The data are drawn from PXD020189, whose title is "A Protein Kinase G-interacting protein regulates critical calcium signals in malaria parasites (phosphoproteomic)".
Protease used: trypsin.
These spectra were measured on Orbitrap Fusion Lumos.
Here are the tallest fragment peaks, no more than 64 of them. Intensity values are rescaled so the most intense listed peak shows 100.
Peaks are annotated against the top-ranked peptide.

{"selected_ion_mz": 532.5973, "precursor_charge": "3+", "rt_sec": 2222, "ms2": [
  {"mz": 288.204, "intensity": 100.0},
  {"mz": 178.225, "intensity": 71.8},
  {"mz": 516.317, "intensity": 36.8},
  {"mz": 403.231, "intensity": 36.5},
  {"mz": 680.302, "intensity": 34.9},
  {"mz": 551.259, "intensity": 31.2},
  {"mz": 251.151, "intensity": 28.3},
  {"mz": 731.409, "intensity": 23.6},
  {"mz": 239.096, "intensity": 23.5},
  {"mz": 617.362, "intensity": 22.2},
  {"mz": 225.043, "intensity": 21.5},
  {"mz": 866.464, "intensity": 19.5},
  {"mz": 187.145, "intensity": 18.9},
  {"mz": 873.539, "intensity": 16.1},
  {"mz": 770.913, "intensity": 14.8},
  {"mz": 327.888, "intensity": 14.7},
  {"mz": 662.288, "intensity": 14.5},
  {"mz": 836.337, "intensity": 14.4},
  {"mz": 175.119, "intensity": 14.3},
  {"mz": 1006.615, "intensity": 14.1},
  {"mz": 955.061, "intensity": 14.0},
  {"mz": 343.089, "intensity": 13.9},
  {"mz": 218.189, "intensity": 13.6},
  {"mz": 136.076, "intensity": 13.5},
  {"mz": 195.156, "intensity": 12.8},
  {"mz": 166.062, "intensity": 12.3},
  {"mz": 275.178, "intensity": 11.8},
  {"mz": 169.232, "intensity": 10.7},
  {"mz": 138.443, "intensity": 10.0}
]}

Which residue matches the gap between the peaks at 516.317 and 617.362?
The match is threonine (T): gap 101.045, residue mass 101.048.

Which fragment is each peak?
y1 +R at 175.12 | y2 +L at 288.20 | y3 +D at 403.23 | y4 +I at 516.32 | y5 +T at 617.36 | y6 +N at 731.41 | b2 +IH at 251.15 | b5 +NDA at 551.26 | b6 +E at 680.30 | b6-H2O at 662.29

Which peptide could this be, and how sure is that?
IHNDAEANNTIDLR - very strong

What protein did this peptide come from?
Uncharacterized protein (PBANKA_0519900, A0A509AGW1), residues 863 to 876.